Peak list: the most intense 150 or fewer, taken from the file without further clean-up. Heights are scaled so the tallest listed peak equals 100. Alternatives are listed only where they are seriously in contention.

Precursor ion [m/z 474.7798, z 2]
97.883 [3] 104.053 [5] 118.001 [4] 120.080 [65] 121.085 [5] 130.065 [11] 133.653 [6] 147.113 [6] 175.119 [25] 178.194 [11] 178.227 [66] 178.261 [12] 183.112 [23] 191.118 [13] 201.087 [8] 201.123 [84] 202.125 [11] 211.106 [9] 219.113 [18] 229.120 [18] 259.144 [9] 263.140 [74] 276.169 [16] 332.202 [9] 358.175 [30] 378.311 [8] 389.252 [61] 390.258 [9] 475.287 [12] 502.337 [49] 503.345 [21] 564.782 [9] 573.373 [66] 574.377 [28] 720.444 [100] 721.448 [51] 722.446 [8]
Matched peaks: y6 at 720.444; a2 at 201.123; y5 at 573.373; F immonium at 120.080; y3 at 389.252; y6 isotope at 721.448; y4 at 502.337; b3-H2O at 358.175; y5 isotope at 574.377; y1 at 175.119; y4 isotope at 503.345; internal FA at 219.113; b2 at 229.120; y2 at 276.169; internal FA-CO at 191.118; a2 isotope at 202.125; b2-H2O at 211.106; y3 isotope at 390.258; y2-NH3 at 259.144; y6 2nd isotope at 722.446; F immonium isotope at 121.085
Peptide: EVFAILTR (99%)
Elemental formula: C44H73N11O12; Calculated monoisotopic mass: 947.5440 Da; Cleavages seen: 6 of 7; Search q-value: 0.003; Order taken from the database: E1-V2

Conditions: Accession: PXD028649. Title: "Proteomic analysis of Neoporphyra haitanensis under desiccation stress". The sample material stems from Pyropia haitanensis. The sample: material: thalli; treatment: hydrated (control). The proteins had been digested by trypsin. Instrument and fragmentation method: Orbitrap Fusion Lumos, HCD.